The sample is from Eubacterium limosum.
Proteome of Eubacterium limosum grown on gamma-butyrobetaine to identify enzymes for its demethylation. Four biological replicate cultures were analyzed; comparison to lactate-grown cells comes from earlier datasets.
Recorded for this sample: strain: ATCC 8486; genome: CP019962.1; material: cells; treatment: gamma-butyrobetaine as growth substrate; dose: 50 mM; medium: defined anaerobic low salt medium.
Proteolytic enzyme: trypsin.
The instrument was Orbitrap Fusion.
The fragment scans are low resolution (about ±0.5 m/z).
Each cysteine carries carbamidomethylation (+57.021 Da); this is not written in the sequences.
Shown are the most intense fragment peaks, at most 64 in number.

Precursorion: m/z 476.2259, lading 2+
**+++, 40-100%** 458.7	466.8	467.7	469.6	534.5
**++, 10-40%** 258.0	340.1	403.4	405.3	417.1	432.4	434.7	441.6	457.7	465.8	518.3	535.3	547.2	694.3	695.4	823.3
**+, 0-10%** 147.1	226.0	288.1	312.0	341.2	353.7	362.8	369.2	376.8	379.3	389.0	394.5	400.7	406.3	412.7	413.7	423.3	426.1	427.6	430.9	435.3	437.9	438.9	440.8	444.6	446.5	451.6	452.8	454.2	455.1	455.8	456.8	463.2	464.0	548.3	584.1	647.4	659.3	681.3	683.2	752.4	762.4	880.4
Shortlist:
- AGEFDEGVK: near certain
Modified residues: none; Elemental formula: C41H62N10O16; Error: +2.9 ppm; Share of listed intensity explained: 22%; Cleavages seen: 5 of 8; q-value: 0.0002
Labelled peaks: 147.1 (y1), 258.0 (b3), 440.8 (y8^2+), 466.8 (parent-H2O^2+), 547.2 (y5), 548.3 (y5 isotope), 694.3 (y6), 695.4 (y6 isotope), 823.3 (y7), 880.4 (y8)